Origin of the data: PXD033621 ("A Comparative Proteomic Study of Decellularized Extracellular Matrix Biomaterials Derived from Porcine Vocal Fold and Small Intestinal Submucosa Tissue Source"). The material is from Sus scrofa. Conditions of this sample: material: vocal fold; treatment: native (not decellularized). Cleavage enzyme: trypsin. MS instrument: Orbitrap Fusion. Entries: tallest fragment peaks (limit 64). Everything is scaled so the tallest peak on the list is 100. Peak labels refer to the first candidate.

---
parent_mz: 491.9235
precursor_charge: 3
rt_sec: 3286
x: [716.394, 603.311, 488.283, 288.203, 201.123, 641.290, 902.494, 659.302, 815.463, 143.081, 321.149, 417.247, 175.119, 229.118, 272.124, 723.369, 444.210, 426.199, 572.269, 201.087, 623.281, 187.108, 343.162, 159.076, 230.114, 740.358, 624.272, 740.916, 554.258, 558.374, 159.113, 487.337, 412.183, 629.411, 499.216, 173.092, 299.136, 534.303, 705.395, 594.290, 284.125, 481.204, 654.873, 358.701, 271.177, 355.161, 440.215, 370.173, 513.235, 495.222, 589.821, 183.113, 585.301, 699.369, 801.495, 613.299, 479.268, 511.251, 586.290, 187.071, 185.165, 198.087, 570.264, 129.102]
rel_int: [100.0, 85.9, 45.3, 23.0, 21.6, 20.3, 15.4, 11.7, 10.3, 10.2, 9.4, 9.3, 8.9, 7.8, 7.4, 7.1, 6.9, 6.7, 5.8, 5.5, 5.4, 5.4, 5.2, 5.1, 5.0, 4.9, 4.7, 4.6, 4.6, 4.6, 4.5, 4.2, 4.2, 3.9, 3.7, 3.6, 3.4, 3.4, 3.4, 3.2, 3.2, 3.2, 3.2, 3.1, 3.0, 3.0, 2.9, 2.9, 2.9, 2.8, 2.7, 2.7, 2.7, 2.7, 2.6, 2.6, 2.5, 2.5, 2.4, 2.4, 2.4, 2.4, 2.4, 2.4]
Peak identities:
175.119: y1+
288.203: y2+
417.247: y3+
488.283: y4+
603.311: y5+
716.394: y6+
358.701: y6++
815.463: y7+
902.494: y8+
143.081: b2+
272.124: b3+
343.162: b4+
444.210: b5+
572.269: b6+
659.302: b7+
271.177: y2-NH3+
585.301: y5-H2O+
699.369: y6-NH3+
426.199: b5-H2O+
554.258: b6-H2O+
641.290: b7-H2O+
740.358: b8-H2O+
159.076: internal-DA-CO
159.113: internal-SV-CO
173.092: internal-AT
187.071: internal-DA
187.108: internal-SV
201.087: internal-AE
201.123: internal-LD-CO
229.118: internal-LD
230.114: internal-TQ
Interpretation: AAEATQSVLDAEIR (firm, 99%)
Mods: none | Elemental formula: C61H104N18O24 | Explained intensity: 80% | Cleavages seen: 12 of 13 | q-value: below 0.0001 | Neutral mass: 1472.749 Da | Stretches of unproven order: none